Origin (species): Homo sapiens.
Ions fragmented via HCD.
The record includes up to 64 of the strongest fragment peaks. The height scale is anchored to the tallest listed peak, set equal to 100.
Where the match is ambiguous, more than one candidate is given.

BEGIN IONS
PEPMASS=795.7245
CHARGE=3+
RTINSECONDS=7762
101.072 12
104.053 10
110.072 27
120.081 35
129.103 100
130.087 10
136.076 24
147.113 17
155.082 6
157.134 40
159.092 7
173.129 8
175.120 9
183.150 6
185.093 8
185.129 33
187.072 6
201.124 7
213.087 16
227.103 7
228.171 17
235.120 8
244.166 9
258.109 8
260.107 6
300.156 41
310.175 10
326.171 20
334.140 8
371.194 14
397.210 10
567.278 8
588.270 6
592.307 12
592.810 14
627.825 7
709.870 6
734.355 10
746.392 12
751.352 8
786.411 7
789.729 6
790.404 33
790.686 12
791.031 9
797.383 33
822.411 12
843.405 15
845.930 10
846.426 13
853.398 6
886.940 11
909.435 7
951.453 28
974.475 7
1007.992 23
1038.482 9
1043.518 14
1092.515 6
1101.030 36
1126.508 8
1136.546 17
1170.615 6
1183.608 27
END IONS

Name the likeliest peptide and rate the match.
1. LADALQ(deam)ELRAQHEDQVEQYK | probable

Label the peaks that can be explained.
129.103 (y1-H2O), 300.156 (b3), 157.134 (a2), 1101.030 (y18++), 185.129 (b2), 951.453 (y15++), 110.072 (immonium H), 136.076 (immonium Y), 1007.992 (y16++), 147.113 (y1), 1136.546 (y19++), 1043.518 (y17++), 371.194 (b4), 101.072 (immonium Q), 822.411 (y13++), 886.940 (y14++), 310.175 (y2), 130.087 (y1-NH3), 734.355 (y18+++), 1038.482 (y8), 258.109 (int EQ), 567.278 (y4), 974.475 (b17++), 909.435 (y7), 187.072 (int AD), 588.270 (y9++), 1092.515 (y18-NH3++), 789.729 (p-H2O+++)